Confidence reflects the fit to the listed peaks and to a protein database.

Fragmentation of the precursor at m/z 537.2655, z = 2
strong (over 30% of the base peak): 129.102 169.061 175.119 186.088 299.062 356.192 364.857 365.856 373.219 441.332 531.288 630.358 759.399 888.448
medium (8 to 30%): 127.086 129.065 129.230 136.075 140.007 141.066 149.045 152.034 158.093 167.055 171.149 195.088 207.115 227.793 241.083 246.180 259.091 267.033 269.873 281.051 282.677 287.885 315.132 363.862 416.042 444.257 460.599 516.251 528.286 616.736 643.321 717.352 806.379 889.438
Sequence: GQEEVSAPTR, probability 0.99
Mods: none
Chemical formula: C43H72N14O18
Calculated monoisotopic mass: 1072.5149 Da
Error: +1.4 ppm
Share of listed intensity explained: 44%
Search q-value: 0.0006
Residues whose order the peaks leave open: G1-Q2, P8-T9
Labelled peaks:
y1 +R	175.119
y3 +PT	373.219
y4 +A	444.257
y5 +S	531.288
y6 +V	630.358
y7 +E	759.399
y8 +E	888.448
b2 +GQ	186.088
b3 +E	315.132
y3-NH3	356.192
b2-NH3	169.061
a2	158.093
int EE-H2O	241.083
int EE	259.091

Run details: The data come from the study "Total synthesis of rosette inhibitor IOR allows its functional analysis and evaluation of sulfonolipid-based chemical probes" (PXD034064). Proteolysis: trypsin.